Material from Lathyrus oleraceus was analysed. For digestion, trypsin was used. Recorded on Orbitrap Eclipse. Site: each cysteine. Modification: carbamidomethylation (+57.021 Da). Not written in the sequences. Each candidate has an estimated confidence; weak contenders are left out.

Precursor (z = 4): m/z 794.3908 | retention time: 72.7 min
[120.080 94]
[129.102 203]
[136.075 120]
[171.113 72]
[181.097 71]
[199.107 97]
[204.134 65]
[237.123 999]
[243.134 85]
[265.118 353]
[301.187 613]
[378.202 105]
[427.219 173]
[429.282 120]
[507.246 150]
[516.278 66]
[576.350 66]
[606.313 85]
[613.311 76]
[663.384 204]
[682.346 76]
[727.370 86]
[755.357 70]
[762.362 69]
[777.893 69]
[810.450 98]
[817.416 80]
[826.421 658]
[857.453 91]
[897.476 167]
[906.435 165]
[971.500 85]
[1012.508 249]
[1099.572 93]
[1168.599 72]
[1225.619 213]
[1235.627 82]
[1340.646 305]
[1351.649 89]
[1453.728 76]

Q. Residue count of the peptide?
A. Residues: 30.

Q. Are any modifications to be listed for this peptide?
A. None.

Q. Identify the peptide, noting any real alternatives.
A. TYLEVKGTGTANQCPTIDGGVDSFSFKPGK, 0.99

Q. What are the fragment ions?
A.
120.080,F immonium
129.102,y1-H2O
136.075,Y immonium
171.113,int. PT-CO
181.097,int. PT-H2O
199.107,int. PT
204.134,y2
237.123,a2
243.134,int. LE
265.118,b2
301.187,y3
378.202,b3
427.219,int. PTID
429.282,y4
507.246,b4
576.350,y5
606.313,b5
613.311,y12(2+)
663.384,y6
682.346,b13(2+)
727.370,y14(2+)
762.362,b14(2+)
777.893,y15(2+)
810.450,y7
817.416,y16-H2O(2+)
826.421,y16(2+)
897.476,y8
906.435,y17(2+)
1012.508,y9
1168.599,y11
1225.619,y12
1235.627,b12
1340.646,y13
1453.728,y14

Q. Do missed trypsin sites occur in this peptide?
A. Total missed: 1 (after K6).

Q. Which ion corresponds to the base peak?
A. m/z: 237.123 | Ion: a2 | Description: the first 2 residues (TY), charge 1+, minus CO